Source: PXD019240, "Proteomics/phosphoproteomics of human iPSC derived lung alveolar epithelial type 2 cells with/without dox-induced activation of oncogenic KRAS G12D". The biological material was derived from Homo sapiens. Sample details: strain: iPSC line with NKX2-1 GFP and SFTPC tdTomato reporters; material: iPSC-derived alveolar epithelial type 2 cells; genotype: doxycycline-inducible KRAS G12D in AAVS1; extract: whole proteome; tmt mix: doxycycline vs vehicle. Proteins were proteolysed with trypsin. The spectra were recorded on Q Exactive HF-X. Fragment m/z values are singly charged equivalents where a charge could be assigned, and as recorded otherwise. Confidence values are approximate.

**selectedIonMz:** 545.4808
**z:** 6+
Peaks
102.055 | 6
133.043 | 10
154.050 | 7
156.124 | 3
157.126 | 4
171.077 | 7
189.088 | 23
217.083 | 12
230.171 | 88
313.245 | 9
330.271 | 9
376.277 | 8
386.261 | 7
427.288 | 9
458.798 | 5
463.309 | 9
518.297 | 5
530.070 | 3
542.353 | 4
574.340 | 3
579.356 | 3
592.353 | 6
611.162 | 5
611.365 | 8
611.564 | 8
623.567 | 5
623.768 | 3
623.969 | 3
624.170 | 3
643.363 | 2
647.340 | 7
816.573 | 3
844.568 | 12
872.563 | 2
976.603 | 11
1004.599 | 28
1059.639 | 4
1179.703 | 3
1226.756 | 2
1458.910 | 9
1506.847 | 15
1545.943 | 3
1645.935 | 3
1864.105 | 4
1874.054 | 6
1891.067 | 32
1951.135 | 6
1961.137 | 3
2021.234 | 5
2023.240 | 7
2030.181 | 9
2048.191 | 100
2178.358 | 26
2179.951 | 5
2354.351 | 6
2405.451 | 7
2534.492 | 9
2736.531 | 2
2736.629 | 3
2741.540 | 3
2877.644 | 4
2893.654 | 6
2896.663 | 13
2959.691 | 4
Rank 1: SEC[+57.0215]K[+229.1629]EK[+229.1629]PSK[+229.1629]PTEK[+229.1629]TEESK[+229.1629] (very strong)
PTMs: carbamidomethylation on C3, a TMT 6/10/11-plex tag on K4, a TMT 6/10/11-plex tag on K6, a TMT 6/10/11-plex tag on K9, a TMT 6/10/11-plex tag on K13 and a TMT 6/10/11-plex tag on K18; Calculated mass: 3266.8406 Da; Mass error: +0.2 ppm; Matched intensity: 58%; Backbone bonds with an ion: 11 of 17; Measured neutral mass: 3266.841 Da; Order taken from the database: S1-E2, C3-K4, P10-E12, K13-E15
Peak labels:
imm E: 102.055
imm C(cam): 133.043
a2: 189.088
b2: 217.083
whole tag: 230.171
y1: 376.277
y2: 463.309
int K[+229.1629]PS: 542.353
y3-H2O: 574.340
y3: 592.353
int EC[+57.0215]K[+229.1629]: 647.340
int K[+229.1629]EK[+229.1629]: 844.568
int C[+57.0215]K[+229.1629]EK[+229.1629]: 1004.599
y6: 1179.703
y9: 1506.847
y10: 1864.105
y11: 1951.135
y12-H2O: 2030.181
y12: 2048.191
y13: 2405.451
y14: 2534.492